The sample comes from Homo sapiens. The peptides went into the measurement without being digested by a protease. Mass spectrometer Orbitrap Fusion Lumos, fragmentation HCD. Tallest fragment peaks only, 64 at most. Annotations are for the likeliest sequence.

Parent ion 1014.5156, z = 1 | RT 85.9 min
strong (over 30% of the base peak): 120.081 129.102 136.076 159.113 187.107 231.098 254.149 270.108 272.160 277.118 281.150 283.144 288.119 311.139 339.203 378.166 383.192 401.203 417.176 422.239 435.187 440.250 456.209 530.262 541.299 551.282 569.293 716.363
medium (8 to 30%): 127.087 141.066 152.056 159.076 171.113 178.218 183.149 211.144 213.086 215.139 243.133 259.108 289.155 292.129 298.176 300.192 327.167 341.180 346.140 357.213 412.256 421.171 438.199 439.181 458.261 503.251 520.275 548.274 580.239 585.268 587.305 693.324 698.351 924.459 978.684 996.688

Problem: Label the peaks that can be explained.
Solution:
y2 281.150
b2 187.107
b3 300.192
b4 357.213
b5 458.261
b6 587.305
b4-H2O 339.203
b5-H2O 440.250
b6-H2O 569.293
b7-H2O 716.363
a2 159.113
int(IGT-H2O) 254.149
int(GTE-H2O) 270.108
int(IGT) 272.160
int(GTE) 288.119
int(TEF) 378.166
int(IGTE) 401.203
int(GTEF) 435.187
imm(F) 120.081
imm(Y) 136.076

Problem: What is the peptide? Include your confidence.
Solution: SVIGTEFYV (almost certain, 99%)

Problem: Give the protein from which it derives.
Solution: Acyl-CoA dehydrogenase family member 11 (ACAD11, Q709F0), residues 112 to 120.